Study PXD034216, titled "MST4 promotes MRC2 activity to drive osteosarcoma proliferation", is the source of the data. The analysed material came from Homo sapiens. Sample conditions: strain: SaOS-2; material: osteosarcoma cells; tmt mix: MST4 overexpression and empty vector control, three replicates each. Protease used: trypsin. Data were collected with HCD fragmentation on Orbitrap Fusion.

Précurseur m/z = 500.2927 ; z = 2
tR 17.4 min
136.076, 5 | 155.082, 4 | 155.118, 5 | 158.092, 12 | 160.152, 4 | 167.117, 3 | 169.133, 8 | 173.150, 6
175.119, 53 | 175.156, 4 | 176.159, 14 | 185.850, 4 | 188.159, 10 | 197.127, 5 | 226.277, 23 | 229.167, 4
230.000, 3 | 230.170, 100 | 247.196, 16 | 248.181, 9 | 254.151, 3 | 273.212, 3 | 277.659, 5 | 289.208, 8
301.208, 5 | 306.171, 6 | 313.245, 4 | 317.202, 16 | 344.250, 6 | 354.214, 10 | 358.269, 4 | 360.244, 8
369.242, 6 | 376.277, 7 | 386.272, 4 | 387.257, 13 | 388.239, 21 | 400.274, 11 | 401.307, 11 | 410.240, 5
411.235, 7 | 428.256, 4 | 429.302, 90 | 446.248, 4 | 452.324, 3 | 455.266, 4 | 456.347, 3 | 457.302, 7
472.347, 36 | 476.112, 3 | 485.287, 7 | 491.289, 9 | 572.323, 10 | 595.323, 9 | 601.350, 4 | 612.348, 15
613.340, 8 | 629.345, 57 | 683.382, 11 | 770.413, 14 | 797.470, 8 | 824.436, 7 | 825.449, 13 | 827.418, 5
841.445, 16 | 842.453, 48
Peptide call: [TMT6plex]-SAPSGPVR - 0.99
Modified residues: a TMT 6/10/11-plex tag on the N-terminus; Formula: C40[13C]4H75N12[15N]O13; Error: -0.3 ppm; Explained intensity: 42%; Bond coverage: 6 of 7; Taxon: Homo sapiens; Stretches of unproven order: P6-V7
Identified fragments:
- y_1-NH3, 158.092
- y_1, 175.119
- tag ion, 230.170
- int GPV, 254.151
- a_1, 289.208
- b_1, 317.202
- y_3-NH3, 354.214
- a_2, 360.244
- b_2, 388.239
- y_4-NH3, 411.235
- b_3, 485.287
- parent-H2O++, 491.289
- b_4, 572.323
- y_6-NH3, 595.323
- a_5, 601.350
- y_6, 612.348
- b_5, 629.345
- y_7, 683.382